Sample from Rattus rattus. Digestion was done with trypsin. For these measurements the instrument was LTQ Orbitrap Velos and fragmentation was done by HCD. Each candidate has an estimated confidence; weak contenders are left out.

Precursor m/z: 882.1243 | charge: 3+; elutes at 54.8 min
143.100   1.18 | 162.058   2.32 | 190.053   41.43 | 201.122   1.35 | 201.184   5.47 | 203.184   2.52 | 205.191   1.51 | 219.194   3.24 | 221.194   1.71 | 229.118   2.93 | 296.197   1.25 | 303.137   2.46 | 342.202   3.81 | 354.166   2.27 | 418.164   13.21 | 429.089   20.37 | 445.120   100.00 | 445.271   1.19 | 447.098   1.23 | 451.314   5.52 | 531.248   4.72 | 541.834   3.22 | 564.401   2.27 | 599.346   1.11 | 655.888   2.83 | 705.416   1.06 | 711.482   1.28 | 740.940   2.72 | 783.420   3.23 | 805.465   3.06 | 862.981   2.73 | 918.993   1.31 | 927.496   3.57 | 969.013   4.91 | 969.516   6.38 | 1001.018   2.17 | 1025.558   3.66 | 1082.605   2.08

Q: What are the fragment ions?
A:
| m/z | ion |
|---|---|
| 162.058 | a1 |
| 190.053 | b1 |
| 303.137 | b2 |
| 342.202 | int. LDL |
| 354.166 | b3-CH4SO |
| 418.164 | b3 |
| 451.314 | y1 |
| 531.248 | b4 |
| 541.834 | y7++ |
| 564.401 | y2 |
| 599.346 | y8++ |
| 655.888 | y9++ |
| 705.416 | y10++ |
| 740.940 | y11++ |
| 805.465 | y12++ |
| 862.981 | y13++ |
| 918.993 | y14-NH3++ |
| 927.496 | y14++ |
| 969.013 | y15-CH4SO++ |
| 969.516 | y15-CH4SO++ isotope |
| 1001.018 | y15++ |

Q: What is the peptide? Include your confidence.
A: [+42.0106]-M[+15.9949]LDLLM[+15.9949]EDEAVLDRGASFLK[+304.2054]
P(correct): 99%
Could also be: none